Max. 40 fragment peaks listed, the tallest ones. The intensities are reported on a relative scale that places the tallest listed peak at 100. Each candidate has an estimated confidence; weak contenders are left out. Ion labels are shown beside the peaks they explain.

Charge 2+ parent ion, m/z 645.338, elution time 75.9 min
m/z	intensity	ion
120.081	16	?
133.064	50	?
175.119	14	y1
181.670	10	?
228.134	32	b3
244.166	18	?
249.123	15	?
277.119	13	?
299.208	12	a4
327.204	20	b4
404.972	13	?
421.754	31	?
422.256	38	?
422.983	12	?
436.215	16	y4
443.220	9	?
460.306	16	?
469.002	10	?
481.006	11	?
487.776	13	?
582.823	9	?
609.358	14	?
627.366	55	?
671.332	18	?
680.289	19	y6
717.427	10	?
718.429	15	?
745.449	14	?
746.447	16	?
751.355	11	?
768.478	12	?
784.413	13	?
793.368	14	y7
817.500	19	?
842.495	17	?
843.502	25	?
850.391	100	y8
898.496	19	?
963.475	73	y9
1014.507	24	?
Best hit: GGLVLGLEDSSSR, 99%
Modifications: none | Calculated mass: 1288.6623 Da | Explained intensity: 35% | Source protein: Uncharacterized zinc protease Rv2782c (Rv2782c, P9WHT5) | Protein's organism: Mycobacterium tuberculosis | Neutral mass: 1288.661 Da | Order not fixed by the main ion series: G1-L3, E8-D9
Probable second peptide in the scan: FETELLDHMR, 2+, precursor 645.81. Ions: b2 (277.12) | y3 (443.22) | y5 (671.33) | y6 (784.41) | y8 (1014.51)

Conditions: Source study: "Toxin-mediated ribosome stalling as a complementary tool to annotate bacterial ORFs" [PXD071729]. The specimen is from Mycobacterium tuberculosis H37Rv. The peptides result from digestion with trypsin. Run on Orbitrap Eclipse.